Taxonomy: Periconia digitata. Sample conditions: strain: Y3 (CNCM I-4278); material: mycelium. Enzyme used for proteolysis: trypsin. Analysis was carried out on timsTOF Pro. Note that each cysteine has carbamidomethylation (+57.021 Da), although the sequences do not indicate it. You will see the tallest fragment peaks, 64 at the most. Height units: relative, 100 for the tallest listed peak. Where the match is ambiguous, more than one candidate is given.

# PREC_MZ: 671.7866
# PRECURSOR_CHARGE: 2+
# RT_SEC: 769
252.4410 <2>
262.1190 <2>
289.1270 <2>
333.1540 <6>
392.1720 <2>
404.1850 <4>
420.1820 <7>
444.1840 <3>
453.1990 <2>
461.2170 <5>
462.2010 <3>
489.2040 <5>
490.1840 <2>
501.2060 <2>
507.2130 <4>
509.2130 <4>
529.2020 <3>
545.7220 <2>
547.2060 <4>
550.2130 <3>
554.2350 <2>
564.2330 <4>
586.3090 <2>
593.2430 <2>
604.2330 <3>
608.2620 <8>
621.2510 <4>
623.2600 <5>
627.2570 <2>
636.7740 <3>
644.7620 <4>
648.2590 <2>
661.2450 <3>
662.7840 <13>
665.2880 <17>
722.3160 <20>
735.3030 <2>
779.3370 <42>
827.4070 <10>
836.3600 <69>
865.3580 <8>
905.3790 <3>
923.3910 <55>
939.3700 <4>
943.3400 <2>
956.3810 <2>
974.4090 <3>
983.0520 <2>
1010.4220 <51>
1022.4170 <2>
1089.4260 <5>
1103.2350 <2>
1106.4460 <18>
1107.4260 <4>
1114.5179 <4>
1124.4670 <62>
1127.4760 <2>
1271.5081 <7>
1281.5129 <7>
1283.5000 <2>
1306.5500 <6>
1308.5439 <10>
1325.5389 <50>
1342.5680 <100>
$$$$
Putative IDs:
1. AFNSSGGGGFGGGDR (secure, 99%)
Modified residues: none
Chemical formula: C55H79N19O21
Monoisotopic mass: 1341.5698 Da
Explained intensity: 78%
Backbone bonds with an ion: 11 of 14
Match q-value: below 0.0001
Protein match: RRM domain-containing protein (PDIGIT_LOCUS14108, A0A9W4UUE4)
Residues: 44-58
Measured neutral mass: 1341.559 Da
Order not shown by the fragments: G12-R15
Marked peaks:
262.1190 int FN
333.1540 b3
404.1850 y4
420.1820 b4
444.1840 y5-NH3
453.1990 y11-H2O^2+
461.2170 y5
462.2010 y11^2+
489.2040 b5-H2O
490.1840 b5-NH3
507.2130 b5
547.2060 b6-NH3
564.2330 b6
604.2330 b7-NH3
621.2510 b7
627.2570 y14-H2O^2+
648.2590 y7-NH3
661.2450 b8-NH3
662.7840 precursor-H2O^2+
665.2880 y7
722.3160 y8
735.3030 b9
779.3370 y9
836.3600 y10
865.3580 b10-NH3
905.3790 y11-H2O
923.3910 y11
939.3700 b11
1010.4220 y12
1106.4460 y13-H2O
1107.4260 y13-NH3
1124.4670 y13
1271.5081 y14
1342.5680 precursor